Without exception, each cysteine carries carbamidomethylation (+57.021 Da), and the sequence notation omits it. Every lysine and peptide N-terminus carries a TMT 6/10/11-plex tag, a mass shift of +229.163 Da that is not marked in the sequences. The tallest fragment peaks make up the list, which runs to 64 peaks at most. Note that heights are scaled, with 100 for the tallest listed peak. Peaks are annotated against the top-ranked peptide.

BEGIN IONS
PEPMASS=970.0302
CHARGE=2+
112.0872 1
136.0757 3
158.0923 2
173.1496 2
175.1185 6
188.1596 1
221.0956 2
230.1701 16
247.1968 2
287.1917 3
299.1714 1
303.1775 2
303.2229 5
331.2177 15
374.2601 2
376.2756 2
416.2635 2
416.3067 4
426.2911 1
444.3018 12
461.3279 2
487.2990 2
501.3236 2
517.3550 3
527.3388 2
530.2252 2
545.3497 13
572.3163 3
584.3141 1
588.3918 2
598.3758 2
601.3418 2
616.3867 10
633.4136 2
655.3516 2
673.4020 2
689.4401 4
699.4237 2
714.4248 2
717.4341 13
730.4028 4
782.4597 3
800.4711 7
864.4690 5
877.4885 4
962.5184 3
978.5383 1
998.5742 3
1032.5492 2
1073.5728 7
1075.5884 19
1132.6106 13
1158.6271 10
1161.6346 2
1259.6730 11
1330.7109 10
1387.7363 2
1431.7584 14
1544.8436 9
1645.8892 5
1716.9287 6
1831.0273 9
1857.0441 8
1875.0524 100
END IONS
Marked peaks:
- 112.0872: immonium R-NH3
- 136.0757: immonium Y
- 158.0923: y1-NH3
- 175.1185: y1
- 230.1701: tag ion
- 299.1714: int(LNA)
- 303.1775: y3
- 303.2229: a1
- 331.2177: b1
- 416.2635: y4
- 416.3067: a2
- 426.2911: b2-H2O
- 444.3018: b2
- 487.2990: y5
- 517.3550: a3
- 527.3388: b3-H2O
- 545.3497: b3
- 584.3141: y6-NH3
- 588.3918: a4
- 598.3758: b4-H2O
- 601.3418: y6
- 616.3867: b4
- 689.4401: a5
- 699.4237: b5-H2O
- 714.4248: y7
- 717.4341: b5
- 800.4711: b6-CH4SO
- 864.4690: b6
- 877.4885: y8
- 978.5383: y9
- 998.5742: b8-CH4SO
- 1075.5884: y10
- 1158.6271: y11-CH4SO
- 1161.6346: b9-CH4SO
- 1259.6730: y12-CH4SO
- 1330.7109: y13-CH4SO
- 1431.7584: y14-CH4SO
- 1544.8436: y15-CH4SO
Shortlist:
1) TLTATM(+15.99)PTYLNALAGR, probability 99%
Monoisotopic mass: 1938.0447 Da
Precursor mass error: +0.6 ppm
Intensity explained: 54%
Bond coverage: 14 of 15
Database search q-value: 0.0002
Protein match: Protein translocase subunit SecA 1 (secA1, Q99VM2)
Taxon: Staphylococcus aureus
Precursor neutral mass: 1938.046 Da

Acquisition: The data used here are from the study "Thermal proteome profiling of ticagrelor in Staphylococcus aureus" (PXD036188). Organism of origin: Staphylococcus aureus. Recorded for this sample: tmt mix: ticagrelor doses and temperatures (2D thermal proteome profiling). The peptides come from proteins digested with trypsin. The instrument in this experiment was Q Exactive.